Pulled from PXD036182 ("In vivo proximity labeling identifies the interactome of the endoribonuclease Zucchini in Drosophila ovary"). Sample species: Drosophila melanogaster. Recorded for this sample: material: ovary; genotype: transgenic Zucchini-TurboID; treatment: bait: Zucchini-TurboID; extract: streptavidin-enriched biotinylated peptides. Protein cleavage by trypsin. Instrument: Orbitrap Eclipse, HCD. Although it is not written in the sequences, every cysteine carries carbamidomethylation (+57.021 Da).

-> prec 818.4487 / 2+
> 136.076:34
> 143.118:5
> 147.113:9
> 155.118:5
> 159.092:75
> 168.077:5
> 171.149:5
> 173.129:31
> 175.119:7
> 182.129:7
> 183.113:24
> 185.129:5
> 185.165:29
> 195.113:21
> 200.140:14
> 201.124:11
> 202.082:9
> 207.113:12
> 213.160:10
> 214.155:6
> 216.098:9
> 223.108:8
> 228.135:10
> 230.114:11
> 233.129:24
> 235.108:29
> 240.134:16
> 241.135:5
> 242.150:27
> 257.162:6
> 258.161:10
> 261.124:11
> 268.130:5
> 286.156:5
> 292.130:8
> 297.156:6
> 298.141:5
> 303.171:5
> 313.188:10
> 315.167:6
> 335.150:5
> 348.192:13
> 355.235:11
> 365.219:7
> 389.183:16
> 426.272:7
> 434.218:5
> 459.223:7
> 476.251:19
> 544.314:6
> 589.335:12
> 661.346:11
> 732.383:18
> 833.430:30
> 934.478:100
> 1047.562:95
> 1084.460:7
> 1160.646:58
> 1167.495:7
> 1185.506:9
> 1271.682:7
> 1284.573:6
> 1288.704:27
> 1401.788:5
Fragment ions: y1 +R (175.12), y2 +C (335.15), y3 +V (434.22), y5 +NL (661.35), y6 +A (732.38), y7 +T (833.43), y8 +T (934.48), y9 +I (1047.56), y10 +L (1160.65), y11 +Q (1288.70), y12 +I (1401.79), b2 +YA (235.11), b3 +I (348.19), b4 +Q (476.25), b5 +L (589.34), y11-NH3 (1271.68), b4-NH3 (459.22), a2 (207.11), AI internal (185.13), LV-CO internal (185.17), NL-CO internal (200.14), LV internal (213.16), IQ-CO internal (214.16), NL internal (228.14), IQ internal (242.15), AIQ internal (313.19), IQL internal (355.24), AIQL internal (426.27), Imm-Y (136.08)
Proposed peptide: YAIQLITTANLVCR (0.99)
Precursor error: +0.9 ppm
Species: Drosophila melanogaster
Precursor neutral mass: 1634.883 Da
Order not fixed by the main ion series: Y1-A2, N10-L11